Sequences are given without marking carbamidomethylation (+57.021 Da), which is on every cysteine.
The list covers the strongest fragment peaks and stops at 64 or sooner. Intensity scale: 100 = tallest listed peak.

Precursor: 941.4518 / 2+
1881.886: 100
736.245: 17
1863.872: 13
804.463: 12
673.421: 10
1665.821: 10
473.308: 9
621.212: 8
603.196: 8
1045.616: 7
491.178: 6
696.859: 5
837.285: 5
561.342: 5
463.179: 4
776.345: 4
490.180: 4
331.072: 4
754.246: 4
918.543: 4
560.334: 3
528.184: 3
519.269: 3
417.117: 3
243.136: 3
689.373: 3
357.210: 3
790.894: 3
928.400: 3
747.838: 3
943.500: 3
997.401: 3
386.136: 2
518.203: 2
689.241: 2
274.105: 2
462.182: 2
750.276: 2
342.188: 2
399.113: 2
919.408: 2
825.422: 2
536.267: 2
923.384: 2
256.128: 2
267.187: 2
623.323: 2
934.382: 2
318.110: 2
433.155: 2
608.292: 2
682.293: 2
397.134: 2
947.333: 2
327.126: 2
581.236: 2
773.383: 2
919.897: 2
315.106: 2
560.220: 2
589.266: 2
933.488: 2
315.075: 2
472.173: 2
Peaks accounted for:
int SGE	274.11
int GEM	318.11
a(5)	462.18
b(5)-H2O	472.17
y(4)	473.31
b(5)	490.18
y(5)	560.33
b(6)	621.21
y(6)	673.42
y(12)(2+)	696.86
b(7)	736.25
y(7)	804.46
b(8)	837.29
b(9)-H2O	947.33
y(9)	1045.62
y(15)	1665.82
parent	1881.89
Assignment: TDSGEMDTQLMLSNVIK
Match confidence: secure
Mods: none | Calculated mass: 1880.8860 Da | Mass error: +1.6 ppm | Explained intensity: 60% | Cleavages seen: 9 of 16 | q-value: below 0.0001 | Measured neutral mass: 1880.889 Da | Residues the ladder does not order: T1-D2, S3-E5, Q9-L10, N14-K17

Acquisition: Sample source (organism): Saccharomyces cerevisiae. Vacuoles were isolated from wild-type and vps35 deletion Saccharomyces cerevisiae grown to stationary phase and analysed by label-free proteomics. The aim was to identify retromer cargoes that accumulate in vacuoles when the retromer subunit Vps35 is missing. Sample details: strain: BY4741; material: isolated vacuoles; genotype: vps35 deletion; time: stationary phase. Proteolysis was carried out with trypsin. Run on timsTOF Pro.